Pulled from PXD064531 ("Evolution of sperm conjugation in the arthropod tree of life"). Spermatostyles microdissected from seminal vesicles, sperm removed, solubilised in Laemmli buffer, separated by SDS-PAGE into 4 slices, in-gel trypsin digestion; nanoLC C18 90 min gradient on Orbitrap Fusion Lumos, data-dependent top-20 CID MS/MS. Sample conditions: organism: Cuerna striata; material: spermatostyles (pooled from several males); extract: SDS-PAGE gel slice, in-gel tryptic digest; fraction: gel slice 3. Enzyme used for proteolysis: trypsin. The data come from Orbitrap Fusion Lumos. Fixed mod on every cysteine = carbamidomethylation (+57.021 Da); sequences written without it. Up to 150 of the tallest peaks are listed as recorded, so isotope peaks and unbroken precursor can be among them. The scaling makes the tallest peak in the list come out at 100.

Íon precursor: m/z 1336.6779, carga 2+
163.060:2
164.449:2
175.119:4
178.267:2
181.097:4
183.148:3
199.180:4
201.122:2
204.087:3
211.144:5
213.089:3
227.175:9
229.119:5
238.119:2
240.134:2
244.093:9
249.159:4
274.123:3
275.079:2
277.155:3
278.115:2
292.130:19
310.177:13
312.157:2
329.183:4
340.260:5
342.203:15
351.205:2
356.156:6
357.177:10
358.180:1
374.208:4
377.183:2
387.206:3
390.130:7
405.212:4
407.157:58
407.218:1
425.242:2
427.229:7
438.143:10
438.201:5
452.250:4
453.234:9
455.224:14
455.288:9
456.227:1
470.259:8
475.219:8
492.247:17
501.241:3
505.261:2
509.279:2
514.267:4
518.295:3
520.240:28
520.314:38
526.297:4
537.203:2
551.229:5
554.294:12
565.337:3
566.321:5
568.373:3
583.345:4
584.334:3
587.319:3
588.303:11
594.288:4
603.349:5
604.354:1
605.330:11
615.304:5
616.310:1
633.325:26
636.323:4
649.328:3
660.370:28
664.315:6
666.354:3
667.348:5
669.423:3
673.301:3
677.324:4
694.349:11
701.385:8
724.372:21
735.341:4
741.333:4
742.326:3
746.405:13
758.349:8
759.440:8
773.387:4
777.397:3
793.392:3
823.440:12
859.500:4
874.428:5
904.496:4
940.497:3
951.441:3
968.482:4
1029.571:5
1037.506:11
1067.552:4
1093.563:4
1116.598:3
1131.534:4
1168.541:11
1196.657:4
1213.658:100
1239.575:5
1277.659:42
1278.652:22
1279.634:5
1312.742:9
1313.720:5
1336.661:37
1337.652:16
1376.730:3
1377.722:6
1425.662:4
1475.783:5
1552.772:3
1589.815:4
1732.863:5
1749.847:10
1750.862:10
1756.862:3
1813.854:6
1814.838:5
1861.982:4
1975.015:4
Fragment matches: 292.130 = b2 | 310.177 = y2 | 340.260 = IIL internal | 342.203 = DII internal | 356.156 = PSGN internal | 357.177 = QDI internal | 358.180 = M(+15.99)PL internal | 374.208 = PLY internal | 377.183 = NYV internal | 387.206 = LIC internal | 390.130 = b3-NH3 | 407.157 = b3 | 438.143 = CNY internal | 455.224 = PSGNV internal | 455.288 = DIIL internal | 456.227 = PSGNV internal isotope | 470.259 = QDII internal | 492.247 = a4 | 520.240 = b4 | 520.314 = y4 | 551.229 = ICNY internal | 554.294 = PSGNVV internal | 603.349 = y5-CH4SO | 604.354 = y5-CH4SO isotope | 605.330 = a5 | 633.325 = b5 | 660.370 = y6-CH4SO | 667.348 = y5 | 724.372 = y6 | 746.405 = b6 | 759.440 = y7-CH4SO | 823.440 = y7 | 859.500 = b7 | 1029.571 = y10-CH4SO | 1093.563 = y10 | 1213.658 = y12-CH4SO | 1277.659 = y12 | 1278.652 = y12 isotope | 1376.730 = y13 | 1475.783 = y14-CH4SO | 1813.854 = y16
Putative peptide: YQDIILICNYVPSGNVVGM(+15.99)PLYK
Conf.: 99%
Precursor error: +0.8 ppm
Protein: SCP domain-containing protein (g.18534, A0A1B6GYN1)
Position in protein: 112-134
Precursor neutral mass: 2671.341 Da